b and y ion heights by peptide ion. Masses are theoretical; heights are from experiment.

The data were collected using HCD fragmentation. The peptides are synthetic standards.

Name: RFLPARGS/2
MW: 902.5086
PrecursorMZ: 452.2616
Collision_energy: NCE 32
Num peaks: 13
106.05 460 y1+
163.07 310 y2+
244.13 70 y5++
304.18 180 b2+
319.17 60 y3+
371.23 779 b6++
399.74 120 b7++
417.26 959 b3+
487.26 809 y5+
514.31 70 b4+
585.35 709 b5+
600.35 759 y6+
747.41 999 y7+

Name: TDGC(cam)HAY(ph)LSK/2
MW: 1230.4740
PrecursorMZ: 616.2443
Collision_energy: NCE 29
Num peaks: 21
147.11 190 y1+
217.08 90 b2+
234.14 210 y2+
274.10 30 b3+
347.23 50 y3+
399.68 110 y6++
434.13 30 b4+
443.13 30 b7++
479.70 70 y7++
508.21 999 y8++
543.19 40 b9++
565.72 210 y9++
571.19 50 b5+
590.26 140 y4+
642.23 40 b6+
661.30 180 y5+
798.35 260 y6+
885.26 160 b7+
998.34 170 b8+
1015.41 130 y8+
1085.38 120 b9+

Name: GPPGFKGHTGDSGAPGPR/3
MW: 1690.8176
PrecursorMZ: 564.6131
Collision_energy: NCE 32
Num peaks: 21
155.08 230 b2+
213.63 20 y4++
252.13 20 b3+
389.70 10 b8++
426.25 100 y4+
440.23 10 b9++
497.28 10 y5+
526.25 30 y11++
554.30 40 y6+
554.76 20 y12++
618.81 60 y13++
641.34 110 b7+
692.34 40 y14++
720.85 140 y15++
756.36 30 y8+
769.38 999 y16++
778.40 20 b8+
813.38 90 y9+
914.43 70 y10+
1051.49 30 y11+
1108.51 70 y12+

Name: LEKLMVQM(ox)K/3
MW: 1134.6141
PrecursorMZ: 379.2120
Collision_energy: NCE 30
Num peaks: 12
147.11 431 y1+
243.13 172 b2+
294.15 896 y2+
371.23 586 b3+
422.21 396 y3+
447.25 431 y7++
511.77 241 y8++
521.28 999 y4+
615.35 276 b5+
652.32 930 y5+
714.42 17 b6+
765.40 913 y6+

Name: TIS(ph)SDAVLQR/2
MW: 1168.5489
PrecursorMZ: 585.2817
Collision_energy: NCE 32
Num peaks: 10
175.12 310 y1+
215.14 490 b2+
303.18 260 y2+
382.14 70 b3+
416.26 669 y3+
515.33 410 y4+
586.37 839 y5+
701.39 699 y6+
788.43 669 y7+
955.42 999 y8+

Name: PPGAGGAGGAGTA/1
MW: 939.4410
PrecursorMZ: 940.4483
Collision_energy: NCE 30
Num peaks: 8
323.17 230 b4+
380.19 90 b5+
508.25 330 b7+
565.27 150 b8+
693.33 360 b10+
746.34 180 y11+
843.40 999 y12+
851.40 190 b12+

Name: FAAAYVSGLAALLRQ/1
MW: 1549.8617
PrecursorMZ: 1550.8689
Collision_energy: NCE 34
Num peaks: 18
219.11 110 b2+
290.15 240 b3+
303.18 90 y2+
361.19 250 b4+
416.26 120 y3+
524.25 420 b5+
529.35 110 y4+
600.38 170 y5+
623.32 240 b6+
671.42 150 y6+
767.37 200 b8+
841.53 220 y8+
880.46 370 b9+
928.56 170 y9+
951.49 380 b10+
1022.53 360 b11+
1135.61 110 b12+
1404.80 999 b14+

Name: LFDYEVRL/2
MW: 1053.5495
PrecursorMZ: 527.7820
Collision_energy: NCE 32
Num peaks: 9
261.16 100 b2+
288.20 40 y2+
376.19 70 b3+
387.27 170 y3+
516.31 120 y4+
679.38 390 y5+
794.40 999 y6+
923.46 10 b7+
941.47 320 y7+

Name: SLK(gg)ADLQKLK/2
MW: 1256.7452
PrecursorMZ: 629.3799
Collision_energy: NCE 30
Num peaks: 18
147.11 190 y1+
201.12 100 b2+
260.20 140 y2+
388.29 120 y3+
443.26 509 b3+
499.79 10 b8++
514.30 90 b4+
516.35 70 y4+
529.32 999 y8++
556.33 60 b9++
585.86 180 y9++
742.41 40 b6+
744.46 270 y6+
815.50 829 y7+
870.47 70 b7+
998.56 50 b8+
1057.64 330 y8+
1111.65 100 b9+

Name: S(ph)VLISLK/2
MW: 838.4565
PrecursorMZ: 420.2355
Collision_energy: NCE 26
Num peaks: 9
147.11 50 y1+
260.20 30 y2+
267.07 40 b2+
287.20 140 y5++
347.23 210 y3+
380.16 30 b3+
460.31 400 y4+
573.40 999 y5+
672.47 120 y6+

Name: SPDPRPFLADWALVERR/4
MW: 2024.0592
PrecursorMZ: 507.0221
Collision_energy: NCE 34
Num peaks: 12
166.11 70 y2++
175.12 30 y1+
185.09 60 b2+
300.12 40 b3+
465.27 140 y7++
522.78 30 y8++
558.30 50 y9++
559.33 10 y4+
575.99 999 y14+++
614.33 10 y15+++
614.84 20 y10++
736.90 100 y12++

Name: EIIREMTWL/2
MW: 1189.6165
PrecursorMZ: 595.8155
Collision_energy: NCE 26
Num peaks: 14
132.10 260 y1+
243.13 80 b2+
318.18 310 y2+
419.23 50 y3+
437.23 20 b7++
512.32 30 b4+
530.27 20 b8++
641.36 40 b5+
772.40 220 b6+
835.41 90 y6+
873.45 999 b7+
948.50 240 y7+
1059.53 410 b8+
1061.58 10 y8+